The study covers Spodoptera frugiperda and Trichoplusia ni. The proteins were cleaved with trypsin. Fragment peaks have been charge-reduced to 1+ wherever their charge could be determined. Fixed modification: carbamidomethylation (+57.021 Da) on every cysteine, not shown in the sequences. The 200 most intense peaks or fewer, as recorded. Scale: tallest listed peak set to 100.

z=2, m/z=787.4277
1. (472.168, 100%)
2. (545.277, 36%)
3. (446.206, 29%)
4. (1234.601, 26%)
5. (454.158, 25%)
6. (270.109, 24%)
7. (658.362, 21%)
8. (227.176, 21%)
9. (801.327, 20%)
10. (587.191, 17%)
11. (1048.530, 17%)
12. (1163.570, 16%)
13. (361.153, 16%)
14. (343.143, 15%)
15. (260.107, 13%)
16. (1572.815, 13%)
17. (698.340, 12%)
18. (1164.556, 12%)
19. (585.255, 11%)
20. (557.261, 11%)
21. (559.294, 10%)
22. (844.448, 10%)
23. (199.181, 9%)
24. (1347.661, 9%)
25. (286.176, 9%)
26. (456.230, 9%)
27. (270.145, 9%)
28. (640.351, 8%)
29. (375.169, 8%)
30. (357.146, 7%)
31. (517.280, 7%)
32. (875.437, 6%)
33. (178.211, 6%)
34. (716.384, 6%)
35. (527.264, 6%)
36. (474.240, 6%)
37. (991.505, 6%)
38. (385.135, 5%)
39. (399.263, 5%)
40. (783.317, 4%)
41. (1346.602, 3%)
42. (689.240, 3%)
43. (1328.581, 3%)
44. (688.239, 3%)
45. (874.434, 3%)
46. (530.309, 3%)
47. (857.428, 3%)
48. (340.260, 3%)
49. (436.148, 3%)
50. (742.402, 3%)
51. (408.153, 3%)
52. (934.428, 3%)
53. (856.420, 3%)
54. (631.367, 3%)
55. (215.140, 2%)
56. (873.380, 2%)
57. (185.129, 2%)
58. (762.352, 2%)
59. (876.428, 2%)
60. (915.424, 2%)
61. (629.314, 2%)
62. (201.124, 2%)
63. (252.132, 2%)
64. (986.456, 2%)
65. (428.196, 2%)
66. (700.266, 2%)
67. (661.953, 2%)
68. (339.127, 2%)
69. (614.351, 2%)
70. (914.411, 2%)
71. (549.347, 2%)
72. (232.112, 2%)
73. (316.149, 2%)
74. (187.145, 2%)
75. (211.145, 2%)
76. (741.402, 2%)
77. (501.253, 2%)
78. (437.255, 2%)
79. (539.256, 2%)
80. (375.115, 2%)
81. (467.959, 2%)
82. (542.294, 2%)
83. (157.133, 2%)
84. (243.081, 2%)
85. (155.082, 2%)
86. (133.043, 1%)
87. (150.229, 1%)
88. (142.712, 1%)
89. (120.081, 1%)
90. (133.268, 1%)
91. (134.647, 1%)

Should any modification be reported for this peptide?
Yes. On the peptide: deamidation on N5.

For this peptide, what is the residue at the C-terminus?
Arginine, symbol R.

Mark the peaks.
immonium F 120.081, a2 199.181, b2 227.176, b3 340.260, y6 530.309, y7 716.384, y9 844.448, y10 991.505, y11 1048.530, y12 1163.570, y13 1234.601, y14 1347.661

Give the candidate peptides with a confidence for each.
ILLAN(+0.98)GFGAWGVAAGR (prob. 0.99)

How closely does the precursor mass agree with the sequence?
That is an error of -0.3 ppm, since the calculated m/z is 787.4279.

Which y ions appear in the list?
y6, y7, y9, y10, y11, y12, y13 and y14.

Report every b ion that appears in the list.
b2 and b3.

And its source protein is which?
Fucosyltransferase (LOC113499332, A0A7E5W4L7, Trichoplusia ni), residues 130 to 145.